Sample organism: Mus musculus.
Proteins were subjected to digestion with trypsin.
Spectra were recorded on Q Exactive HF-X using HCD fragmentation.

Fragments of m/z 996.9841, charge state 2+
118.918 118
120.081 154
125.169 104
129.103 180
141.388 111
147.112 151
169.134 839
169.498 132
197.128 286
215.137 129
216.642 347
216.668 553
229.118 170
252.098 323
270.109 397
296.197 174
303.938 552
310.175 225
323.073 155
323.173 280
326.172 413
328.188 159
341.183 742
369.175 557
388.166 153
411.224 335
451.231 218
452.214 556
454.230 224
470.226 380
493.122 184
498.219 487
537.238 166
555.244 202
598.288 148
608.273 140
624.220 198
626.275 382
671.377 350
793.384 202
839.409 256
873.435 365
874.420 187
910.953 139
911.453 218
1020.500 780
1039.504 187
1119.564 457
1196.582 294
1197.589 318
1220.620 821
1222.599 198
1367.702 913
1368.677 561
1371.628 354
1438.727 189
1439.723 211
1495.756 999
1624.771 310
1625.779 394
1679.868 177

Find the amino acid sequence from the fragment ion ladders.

Precursor: m/z 996.9841; charge: 2+; neutral mass: 1991.954 Da.

y ions read from the C-terminal end; the starting point is water plus a proton (19.018):
y1 147.112: +128.094 = K
y2 310.175: +163.063 = Y
y3 411.224: +101.049 = T
y5 671.377: +260.153 = a mass that would fit F + L/I
y7 873.435: +202.058 = a mass that would fit A + M, or D + S
y8 1020.500: +147.065 = F
y9 1119.564: +99.064 = V
y10 1220.620: +101.056 = T
y11 1367.702: +147.082 = F
y12 1438.727: +71.025 = A
y13 1495.756: +57.029 = G
From the last y ion to the whole peptide (MH+): 497.20 = a gap (residues unknown)

b series read N-terminus first; origin at a proton (1.007):
b ion 270.109: +269.102 = a gap (residues unknown)
b ion 369.175: +99.066 = V
b ion 498.219: +129.044 = E
b ion 555.244: +57.025 = G
b ion 626.275: +71.031 = A

Reading, N- to C-terminus: (269.102 Da)VEGAFTVF(202.058 Da)(260.153 Da)TYK (unresolved stretches are given as masses).

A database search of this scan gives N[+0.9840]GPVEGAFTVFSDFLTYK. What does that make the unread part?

N[+0.9840]GP weighs 269.101, for the gap of 269.102.
SD weighs 202.059, for the gap of 202.058.
FL weighs 260.152, for the gap of 260.153.
Peptide mass: 1991.952 Da (calculated).

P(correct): 0.98
Peak labels: y(1) at 147.112, y(2) at 310.175, y(3) at 411.224, y(5) at 671.377, y(7) at 873.435, y(8) at 1020.500, y(9) at 1119.564, y(10) at 1220.620, y(11) at 1367.702, y(12) at 1438.727, y(13) at 1495.756, y(14) at 1624.771, y(16)²⁺ at 910.953, b(3) at 270.109, b(4) at 369.175, b(5) at 498.219, b(6) at 555.244, b(7) at 626.275, y(1)-H2O at 129.103, b(3)-H2O at 252.098, b(6)-H2O at 537.238, b(7)-H2O at 608.273, a(4) at 341.183, a(5) at 470.226, int. PV-CO at 169.134, int. PV at 197.128, int. LT at 215.137, int. VE at 229.118, int. PVE at 326.172, int. PVEGA at 454.230, imm(F) at 120.081, y(16)²⁺ isotope at 911.453, y(12) isotope at 1439.723, y(14) isotope at 1625.779